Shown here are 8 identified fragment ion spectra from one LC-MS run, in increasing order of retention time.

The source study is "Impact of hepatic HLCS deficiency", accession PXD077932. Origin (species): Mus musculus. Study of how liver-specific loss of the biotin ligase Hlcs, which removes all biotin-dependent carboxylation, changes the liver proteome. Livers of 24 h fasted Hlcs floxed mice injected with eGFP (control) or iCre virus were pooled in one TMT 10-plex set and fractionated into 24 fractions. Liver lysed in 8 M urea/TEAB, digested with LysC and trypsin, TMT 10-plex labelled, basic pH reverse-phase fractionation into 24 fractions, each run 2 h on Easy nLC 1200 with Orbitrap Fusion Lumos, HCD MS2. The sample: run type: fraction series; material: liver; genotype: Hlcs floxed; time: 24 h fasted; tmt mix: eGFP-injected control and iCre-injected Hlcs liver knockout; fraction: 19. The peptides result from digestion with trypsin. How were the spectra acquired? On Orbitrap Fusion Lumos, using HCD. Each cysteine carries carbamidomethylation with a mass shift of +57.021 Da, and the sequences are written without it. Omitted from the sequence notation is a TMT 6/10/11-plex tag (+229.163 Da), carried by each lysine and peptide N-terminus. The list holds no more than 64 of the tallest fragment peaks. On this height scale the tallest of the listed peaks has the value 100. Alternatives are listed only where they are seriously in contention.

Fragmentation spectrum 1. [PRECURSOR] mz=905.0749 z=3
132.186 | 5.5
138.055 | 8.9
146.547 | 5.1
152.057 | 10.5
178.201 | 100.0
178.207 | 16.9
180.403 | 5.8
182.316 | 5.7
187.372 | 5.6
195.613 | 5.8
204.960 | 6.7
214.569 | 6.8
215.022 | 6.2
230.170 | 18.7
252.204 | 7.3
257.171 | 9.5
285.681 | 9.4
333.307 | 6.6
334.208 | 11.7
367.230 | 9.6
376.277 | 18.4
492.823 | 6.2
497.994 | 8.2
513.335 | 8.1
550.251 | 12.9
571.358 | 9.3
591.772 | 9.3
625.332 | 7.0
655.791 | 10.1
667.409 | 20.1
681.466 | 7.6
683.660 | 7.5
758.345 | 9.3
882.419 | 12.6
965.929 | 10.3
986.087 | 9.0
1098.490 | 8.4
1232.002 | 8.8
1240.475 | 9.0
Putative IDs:
- HQEEESETEEDEEDTPGHK (prob. 90%)
Mods: only the fixed ones; Theoretical neutral mass: 2712.2040 Da; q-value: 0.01
Fragment matches:
mz,ion
667.409,y4
230.170,cleaved tag
376.277,y1
882.419,b5
334.208,y4++
655.791,b9-H2O++
367.230,b1
257.171,y2++
285.681,y3++
1098.490,b7
513.335,y2

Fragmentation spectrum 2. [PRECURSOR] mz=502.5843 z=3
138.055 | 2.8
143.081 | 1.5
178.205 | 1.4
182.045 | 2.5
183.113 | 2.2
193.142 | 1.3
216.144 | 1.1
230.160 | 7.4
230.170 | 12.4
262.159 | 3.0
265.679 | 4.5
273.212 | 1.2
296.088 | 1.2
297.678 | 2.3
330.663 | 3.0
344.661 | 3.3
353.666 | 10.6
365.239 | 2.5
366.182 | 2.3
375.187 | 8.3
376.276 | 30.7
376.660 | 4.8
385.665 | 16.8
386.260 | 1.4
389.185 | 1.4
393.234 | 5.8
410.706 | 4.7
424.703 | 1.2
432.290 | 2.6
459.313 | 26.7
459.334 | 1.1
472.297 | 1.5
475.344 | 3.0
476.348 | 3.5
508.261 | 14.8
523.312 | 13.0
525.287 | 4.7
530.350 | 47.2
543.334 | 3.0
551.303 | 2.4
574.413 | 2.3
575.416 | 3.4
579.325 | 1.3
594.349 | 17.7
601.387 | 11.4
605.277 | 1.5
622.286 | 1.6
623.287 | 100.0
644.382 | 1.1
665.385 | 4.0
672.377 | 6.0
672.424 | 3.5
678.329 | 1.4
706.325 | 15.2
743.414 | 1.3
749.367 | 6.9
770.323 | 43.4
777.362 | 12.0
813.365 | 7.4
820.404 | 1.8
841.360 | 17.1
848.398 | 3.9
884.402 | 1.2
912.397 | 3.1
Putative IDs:
- YDDM[Oxidation]AAAM[Oxidation]K (prob. 99%)
Mods: oxidation on M4 and oxidation on M8; Theoretical neutral mass: 1504.7307 Da; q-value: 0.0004
Fragment matches:
mz,ion
623.287,b3
530.350,y3-CH4SO
770.323,b4
376.276,y1
459.313,y2-CH4SO
594.349,y3
841.360,b5
706.325,b4-CH4SO
508.261,b2
523.312,y2
230.170,cleaved tag
777.362,b5-CH4SO
601.387,y4-CH4SO
813.365,a5
230.160,y2-CH4SO++
393.234,b1
265.679,y3-CH4SO++
665.385,y4
848.398,b6-CH4SO
672.424,y5-CH4SO
912.397,b6
262.159,y2++
365.239,a1
297.678,y3++
605.277,b3-H2O
143.081,internal AA
884.402,a6

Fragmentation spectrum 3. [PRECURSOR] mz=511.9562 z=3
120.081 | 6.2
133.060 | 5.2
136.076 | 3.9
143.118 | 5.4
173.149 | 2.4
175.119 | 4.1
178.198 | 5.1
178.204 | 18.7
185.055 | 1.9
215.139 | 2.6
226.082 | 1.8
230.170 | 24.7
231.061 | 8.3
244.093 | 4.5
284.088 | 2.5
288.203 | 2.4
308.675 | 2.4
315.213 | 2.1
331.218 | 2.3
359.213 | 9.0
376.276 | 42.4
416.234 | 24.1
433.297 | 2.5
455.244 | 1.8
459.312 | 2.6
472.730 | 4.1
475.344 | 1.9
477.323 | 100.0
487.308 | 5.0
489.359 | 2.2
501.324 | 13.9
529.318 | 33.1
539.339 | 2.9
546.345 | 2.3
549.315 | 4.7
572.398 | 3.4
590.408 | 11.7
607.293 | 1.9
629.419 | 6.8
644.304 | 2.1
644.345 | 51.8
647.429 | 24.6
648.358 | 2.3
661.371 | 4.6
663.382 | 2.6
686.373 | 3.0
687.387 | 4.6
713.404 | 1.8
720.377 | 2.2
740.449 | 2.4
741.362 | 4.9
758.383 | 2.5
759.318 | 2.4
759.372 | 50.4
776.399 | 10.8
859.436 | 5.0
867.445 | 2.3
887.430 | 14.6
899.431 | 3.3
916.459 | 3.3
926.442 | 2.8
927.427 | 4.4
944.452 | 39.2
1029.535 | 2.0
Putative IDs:
- EGLDDQGLTK (prob. 99%)
Mods: only the fixed ones; Theoretical neutral mass: 1532.8452 Da; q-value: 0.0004
Fragment matches:
mz,ion
477.323,y2
644.345,b4
759.372,b5
376.276,y1
944.452,b7
529.318,b3
230.170,cleaved tag
647.429,y4
416.234,b2
887.430,b6
501.324,a3
590.408,y3
359.213,b1
231.061,internal DD
629.419,y4-H2O
859.436,a6
741.362,b5-H2O
244.093,internal DQ
927.427,b7-NH3
572.398,y3-H2O
916.459,a7
926.442,b7-H2O
459.312,y2-H2O
215.139,internal LT
331.218,a1
315.213,y4-H2O++

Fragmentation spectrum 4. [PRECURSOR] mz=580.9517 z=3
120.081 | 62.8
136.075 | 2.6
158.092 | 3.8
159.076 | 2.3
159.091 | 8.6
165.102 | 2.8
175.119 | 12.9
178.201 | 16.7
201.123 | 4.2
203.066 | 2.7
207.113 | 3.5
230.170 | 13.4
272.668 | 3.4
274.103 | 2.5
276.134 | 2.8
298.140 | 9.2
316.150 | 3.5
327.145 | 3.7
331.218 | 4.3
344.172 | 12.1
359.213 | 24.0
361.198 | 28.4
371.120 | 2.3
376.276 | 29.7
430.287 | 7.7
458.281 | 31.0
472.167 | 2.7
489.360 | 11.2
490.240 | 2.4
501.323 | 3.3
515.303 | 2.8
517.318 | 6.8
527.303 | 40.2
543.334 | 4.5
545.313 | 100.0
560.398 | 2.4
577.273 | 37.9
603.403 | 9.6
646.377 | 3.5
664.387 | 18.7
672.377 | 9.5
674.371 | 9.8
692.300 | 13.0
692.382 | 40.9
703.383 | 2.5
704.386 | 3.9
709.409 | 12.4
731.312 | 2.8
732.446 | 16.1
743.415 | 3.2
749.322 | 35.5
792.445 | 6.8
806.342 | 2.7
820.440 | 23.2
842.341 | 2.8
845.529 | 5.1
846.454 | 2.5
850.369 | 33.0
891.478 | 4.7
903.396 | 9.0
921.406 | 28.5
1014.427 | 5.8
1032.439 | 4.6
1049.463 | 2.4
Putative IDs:
- EVSFQATGDSEWR (prob. 99%)
Mods: only the fixed ones; Theoretical neutral mass: 1739.8318 Da; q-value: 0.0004
Fragment matches:
mz,ion
545.313,b3
120.081,F immonium
692.382,b4
527.303,b3-H2O
577.273,y4
749.322,y6
850.369,y7
458.281,b2
921.406,y8
361.198,y2
359.213,b1
820.440,b5
664.387,a4
230.170,cleaved tag
692.300,y5
175.119,y1
344.172,y2-NH3
674.371,b4-H2O
903.396,y8-H2O
159.091,W immonium
430.287,a2
792.445,a5
517.318,a3
891.478,b6
1032.439,y9-NH3
331.218,a1
158.092,y1-NH3
731.312,y6-H2O
276.134,internal FQ
203.066,internal DS
274.103,internal TGD
490.240,y3
1049.463,y9
159.076,internal TG

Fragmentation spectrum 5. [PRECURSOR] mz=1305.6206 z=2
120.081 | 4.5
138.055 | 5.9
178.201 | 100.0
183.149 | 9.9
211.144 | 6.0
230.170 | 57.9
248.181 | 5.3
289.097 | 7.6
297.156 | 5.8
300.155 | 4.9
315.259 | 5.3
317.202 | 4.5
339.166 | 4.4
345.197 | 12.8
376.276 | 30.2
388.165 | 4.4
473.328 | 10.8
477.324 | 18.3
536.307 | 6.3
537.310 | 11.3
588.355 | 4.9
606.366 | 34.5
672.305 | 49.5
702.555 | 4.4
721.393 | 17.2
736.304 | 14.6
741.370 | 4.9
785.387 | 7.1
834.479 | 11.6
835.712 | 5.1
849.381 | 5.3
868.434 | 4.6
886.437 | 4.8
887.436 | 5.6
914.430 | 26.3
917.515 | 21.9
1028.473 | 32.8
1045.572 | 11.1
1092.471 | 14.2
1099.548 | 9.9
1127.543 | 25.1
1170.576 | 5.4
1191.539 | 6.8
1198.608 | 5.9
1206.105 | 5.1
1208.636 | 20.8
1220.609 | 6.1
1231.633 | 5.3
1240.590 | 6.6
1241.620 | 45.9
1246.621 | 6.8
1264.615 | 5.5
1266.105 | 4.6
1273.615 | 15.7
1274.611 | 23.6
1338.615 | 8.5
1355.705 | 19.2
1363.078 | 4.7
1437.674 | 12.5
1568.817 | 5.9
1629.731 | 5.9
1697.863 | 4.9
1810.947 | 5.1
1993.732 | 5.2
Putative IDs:
- DM[Oxidation]EDLENVFYQM[Oxidation]IDETK (prob. 99%)
Mods: oxidation on M2 and oxidation on M12; Theoretical neutral mass: 2609.2283 Da; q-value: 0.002
Fragment matches:
mz,ion
230.170,cleaved tag
672.305,b4-CH4SO
606.366,y3
1028.473,b7-CH4SO
376.276,y1
914.430,b6-CH4SO
1127.543,b8-CH4SO
1274.611,b9-CH4SO
917.515,y6-CH4SO
1208.636,y8-CH4SO
1355.705,y9-CH4SO
477.324,y2
721.393,y4
1273.615,precursor-CH4SO++
736.304,b4
1092.471,b7
345.197,b1
1437.674,b10-CH4SO
834.479,y5
1045.572,y7-CH4SO
1338.615,b9
785.387,b5-CH4SO
1191.539,b8
1629.731,b11
1568.817,y11-CH4SO
849.381,b5
1810.947,y13-CH4SO
1697.863,y12-CH4SO
588.355,y3-H2O
317.202,a1
120.081,F immonium

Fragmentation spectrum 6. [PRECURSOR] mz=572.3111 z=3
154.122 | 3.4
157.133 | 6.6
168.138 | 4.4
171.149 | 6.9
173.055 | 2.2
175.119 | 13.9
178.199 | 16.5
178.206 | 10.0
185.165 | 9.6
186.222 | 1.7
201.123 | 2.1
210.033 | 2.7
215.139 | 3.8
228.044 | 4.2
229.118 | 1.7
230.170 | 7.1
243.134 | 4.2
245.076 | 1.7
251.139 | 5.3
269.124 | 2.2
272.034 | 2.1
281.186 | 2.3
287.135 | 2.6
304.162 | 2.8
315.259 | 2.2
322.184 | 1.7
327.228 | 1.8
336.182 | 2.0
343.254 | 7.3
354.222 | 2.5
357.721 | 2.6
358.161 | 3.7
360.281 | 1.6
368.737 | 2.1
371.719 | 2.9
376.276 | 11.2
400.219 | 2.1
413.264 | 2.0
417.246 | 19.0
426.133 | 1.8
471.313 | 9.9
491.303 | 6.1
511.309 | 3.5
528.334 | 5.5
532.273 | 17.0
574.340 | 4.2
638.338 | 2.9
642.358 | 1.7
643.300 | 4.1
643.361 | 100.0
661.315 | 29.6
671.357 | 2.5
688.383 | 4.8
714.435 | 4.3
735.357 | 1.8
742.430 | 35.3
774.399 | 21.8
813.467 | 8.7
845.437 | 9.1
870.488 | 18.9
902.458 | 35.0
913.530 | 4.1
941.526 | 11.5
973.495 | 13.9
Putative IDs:
- LQGDVAGALEDLER (prob. 99%)
Mods: only the fixed ones; Theoretical neutral mass: 1713.9100 Da; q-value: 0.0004
Fragment matches:
mz,ion
643.361,b4
742.430,b5
902.458,y8
661.315,y5
774.399,y6
417.246,y3
870.488,b7
532.273,y4
175.119,y1
973.495,y9
941.526,b8
471.313,b2
845.437,y7
813.467,b6
343.254,b1
230.170,cleaved tag
528.334,b3
714.435,a5
243.134,internal LE
913.530,a8
643.300,y5-H2O
215.139,internal LE-CO
358.161,internal LED
511.309,b3-NH3
304.162,y2
287.135,y2-NH3
315.259,a1
173.055,internal GD
201.123,internal DL-CO
400.219,y3-NH3
229.118,internal DL
245.076,internal ED

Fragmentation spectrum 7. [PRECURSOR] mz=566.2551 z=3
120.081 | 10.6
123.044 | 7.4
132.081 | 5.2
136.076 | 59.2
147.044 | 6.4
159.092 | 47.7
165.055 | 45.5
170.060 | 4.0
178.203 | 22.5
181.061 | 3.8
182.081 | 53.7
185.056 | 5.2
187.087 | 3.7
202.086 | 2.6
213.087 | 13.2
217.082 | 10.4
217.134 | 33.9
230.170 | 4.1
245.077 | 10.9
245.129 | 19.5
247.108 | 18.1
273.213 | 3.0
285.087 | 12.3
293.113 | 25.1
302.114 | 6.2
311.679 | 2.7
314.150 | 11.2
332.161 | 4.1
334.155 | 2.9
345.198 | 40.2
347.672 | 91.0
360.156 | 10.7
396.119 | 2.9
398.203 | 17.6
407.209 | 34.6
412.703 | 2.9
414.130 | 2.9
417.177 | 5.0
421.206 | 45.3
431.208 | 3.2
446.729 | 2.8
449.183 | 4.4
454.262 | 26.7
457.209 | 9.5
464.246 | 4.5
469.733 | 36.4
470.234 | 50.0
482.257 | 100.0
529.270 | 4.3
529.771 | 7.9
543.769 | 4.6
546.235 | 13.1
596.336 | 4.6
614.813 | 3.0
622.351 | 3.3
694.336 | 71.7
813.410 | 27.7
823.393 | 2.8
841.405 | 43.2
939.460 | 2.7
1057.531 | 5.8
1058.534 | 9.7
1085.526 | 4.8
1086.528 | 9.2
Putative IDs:
- DHPDFPFWDEY (prob. 99%)
Mods: only the fixed ones; Theoretical neutral mass: 1695.7408 Da; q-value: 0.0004
Fragment matches:
mz,ion
482.257,b2
347.672,b4++
694.336,b4
136.076,Y immonium
182.081,y1
159.092,W immonium
421.206,b5++
841.405,b5
345.198,b1
469.733,b6++
217.134,internal FP-CO
813.410,a5
454.262,a2
293.113,y2-H2O
245.129,internal FP
213.087,internal PD
546.235,internal PFWD
245.077,internal DE
360.156,internal PDF
120.081,F immonium
217.082,internal DE-CO
457.209,internal PDFP
302.114,internal WD
1057.531,a7
1085.526,b7
464.246,b2-H2O
449.183,internal FWD
230.170,cleaved tag
431.208,internal PFW
334.155,internal FW
823.393,b5-H2O

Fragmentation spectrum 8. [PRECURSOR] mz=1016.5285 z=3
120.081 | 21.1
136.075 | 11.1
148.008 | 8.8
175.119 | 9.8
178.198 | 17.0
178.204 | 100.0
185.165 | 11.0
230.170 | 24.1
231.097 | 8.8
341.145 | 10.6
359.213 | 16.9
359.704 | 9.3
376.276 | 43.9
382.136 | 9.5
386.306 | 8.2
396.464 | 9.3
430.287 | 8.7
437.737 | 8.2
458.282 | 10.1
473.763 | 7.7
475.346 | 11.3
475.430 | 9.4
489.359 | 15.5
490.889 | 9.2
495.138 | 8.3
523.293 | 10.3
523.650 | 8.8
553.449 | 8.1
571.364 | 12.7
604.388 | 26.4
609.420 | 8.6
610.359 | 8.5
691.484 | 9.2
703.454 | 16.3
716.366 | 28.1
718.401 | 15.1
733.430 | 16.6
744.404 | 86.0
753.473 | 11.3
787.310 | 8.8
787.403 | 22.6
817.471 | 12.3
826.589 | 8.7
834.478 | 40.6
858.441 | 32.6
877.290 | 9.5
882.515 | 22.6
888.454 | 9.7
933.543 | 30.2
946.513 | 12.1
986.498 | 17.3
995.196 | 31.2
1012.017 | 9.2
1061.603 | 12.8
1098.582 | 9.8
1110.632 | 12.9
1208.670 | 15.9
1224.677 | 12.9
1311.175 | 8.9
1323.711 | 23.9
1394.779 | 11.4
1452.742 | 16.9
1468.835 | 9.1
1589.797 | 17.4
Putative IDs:
- EVLM[Oxidation]VEVENVAHEDFQVTEEVK (prob. 99%)
Mods: oxidation on M4; Theoretical neutral mass: 3046.5575 Da; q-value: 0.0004
Fragment matches:
mz,ion
376.276,y1
834.478,y5
995.196,precursor-CH4SO+++
933.543,y6
604.388,y3
230.170,cleaved tag
1323.711,y9
882.515,b6-CH4SO
120.081,F immonium
1589.797,y11
1452.742,y10
359.213,b1
733.430,y4
1208.670,y8
718.401,b4
1110.632,b8-CH4SO
1061.603,y7
571.364,b3
817.471,b5
946.513,b6
1394.779,b11-CH4SO
753.473,b5-CH4SO
475.346,y2
458.282,b2
382.136,internal HED
430.287,a2